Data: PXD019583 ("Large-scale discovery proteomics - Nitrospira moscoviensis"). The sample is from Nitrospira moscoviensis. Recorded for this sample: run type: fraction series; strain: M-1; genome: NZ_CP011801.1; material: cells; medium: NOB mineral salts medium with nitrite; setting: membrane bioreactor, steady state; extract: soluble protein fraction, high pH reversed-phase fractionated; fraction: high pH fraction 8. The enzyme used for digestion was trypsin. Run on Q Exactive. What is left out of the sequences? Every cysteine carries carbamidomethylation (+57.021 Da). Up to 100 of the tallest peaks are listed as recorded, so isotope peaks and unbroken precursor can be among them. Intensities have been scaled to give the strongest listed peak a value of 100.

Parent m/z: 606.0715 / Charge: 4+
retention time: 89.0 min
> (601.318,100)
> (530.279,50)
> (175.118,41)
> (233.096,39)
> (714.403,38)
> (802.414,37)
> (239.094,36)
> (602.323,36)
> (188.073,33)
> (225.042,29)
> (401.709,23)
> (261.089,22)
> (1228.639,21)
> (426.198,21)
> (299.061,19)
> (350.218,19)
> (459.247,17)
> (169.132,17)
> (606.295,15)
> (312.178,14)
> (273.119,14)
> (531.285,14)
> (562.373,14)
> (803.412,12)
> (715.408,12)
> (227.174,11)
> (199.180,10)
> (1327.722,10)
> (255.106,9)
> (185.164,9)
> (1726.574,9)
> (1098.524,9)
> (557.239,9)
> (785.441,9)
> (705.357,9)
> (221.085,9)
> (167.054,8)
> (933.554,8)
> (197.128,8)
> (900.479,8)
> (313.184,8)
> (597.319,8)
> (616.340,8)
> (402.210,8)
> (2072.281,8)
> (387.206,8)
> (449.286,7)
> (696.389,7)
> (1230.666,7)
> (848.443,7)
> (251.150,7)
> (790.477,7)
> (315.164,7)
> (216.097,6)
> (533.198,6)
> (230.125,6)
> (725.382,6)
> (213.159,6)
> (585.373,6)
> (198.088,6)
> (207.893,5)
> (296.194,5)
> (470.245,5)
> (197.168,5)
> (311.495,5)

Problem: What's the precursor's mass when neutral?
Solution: M = (m/z − 1.00728) × 4 = 2420.257 Da.

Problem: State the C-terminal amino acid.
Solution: Residue: arginine (R).

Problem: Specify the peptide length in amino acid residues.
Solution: Residue count: 22.

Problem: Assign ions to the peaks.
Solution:
mz,ion
175.118,y1 +R
312.178,y2 +H
459.247,y3 +F
230.125,y3 2+
530.279,y4 +A
601.318,y5 +A
714.403,y6 +L
785.441,y7 +A
1228.639,y11
1327.722,y12 +V
261.089,b2 +ME
533.198,b5 +GSQ
597.319,b11 2+
1098.524,y10-NH3
233.096,a2
185.164,int(VL-CO)
198.088,int(SQ-H2O)
213.159,int(VL)
216.097,int(SQ)
251.150,int(LH)
255.106,int(GSQ-H2O)
273.119,int(GSQ)
315.164,int(SQV)
350.218,int(VLH)
449.286,int(VLHV)
531.285,y4 iso1
602.323,y5 iso1
715.408,y6 iso1

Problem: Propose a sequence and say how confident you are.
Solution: MEGSQVLVLHVIDTNALAAFHR 0.99

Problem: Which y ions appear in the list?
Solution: y1, y2, y3, y4, y5, y6, y7, y11 and y12.

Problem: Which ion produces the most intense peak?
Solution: The signal at m/z 601.318 is annotated y5: the last 5 residues (AAFHR), charge 1+.

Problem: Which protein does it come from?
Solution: Putative Universal stress protein (NITMOv2_3830, A0A0K2GH90), residues 34 to 55.

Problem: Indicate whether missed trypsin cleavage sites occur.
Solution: No missed sites.